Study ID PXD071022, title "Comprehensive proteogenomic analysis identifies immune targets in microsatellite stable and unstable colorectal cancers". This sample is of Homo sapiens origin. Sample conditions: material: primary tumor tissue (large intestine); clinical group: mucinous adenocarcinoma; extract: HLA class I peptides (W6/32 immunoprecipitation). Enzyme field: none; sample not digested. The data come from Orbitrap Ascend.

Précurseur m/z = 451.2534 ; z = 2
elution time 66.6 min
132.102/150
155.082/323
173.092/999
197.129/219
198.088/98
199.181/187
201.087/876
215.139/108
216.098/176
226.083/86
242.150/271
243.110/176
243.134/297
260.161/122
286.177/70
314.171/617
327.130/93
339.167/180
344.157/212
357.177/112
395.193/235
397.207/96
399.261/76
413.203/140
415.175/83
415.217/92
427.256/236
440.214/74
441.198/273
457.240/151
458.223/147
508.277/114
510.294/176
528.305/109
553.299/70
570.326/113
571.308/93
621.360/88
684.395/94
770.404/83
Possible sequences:
- AEIITNQI | 0.99
Mods: none; Formula: C39H68N10O14; Monoisotopic mass: 900.4916 Da; Share of listed intensity explained: 73%; From protein: Glucocorticoid receptor (NR3C1, P04150); Position in protein: 754-761; Taxon: Homo sapiens; Residues the ladder does not order: A1-E2
Annotated peaks:
  132.102 y1
  173.092 a2
  197.129 IT-H2O internal
  198.088 TN-H2O internal
  201.087 b2
  215.139 IT internal
  216.098 TN internal
  242.150 y2-H2O
  243.110 NQ internal
  243.134 y2-NH3
  260.161 y2
  286.177 a3
  314.171 b3
  344.157 TNQ internal
  357.177 y3-NH3
  399.261 a4
  427.256 b4
  457.240 y4-H2O
  458.223 y4-NH3
  510.294 b5-H2O
  528.305 b5
  570.326 y5-H2O
  571.308 y5-NH3
  684.395 y6-NH3
  770.404 b7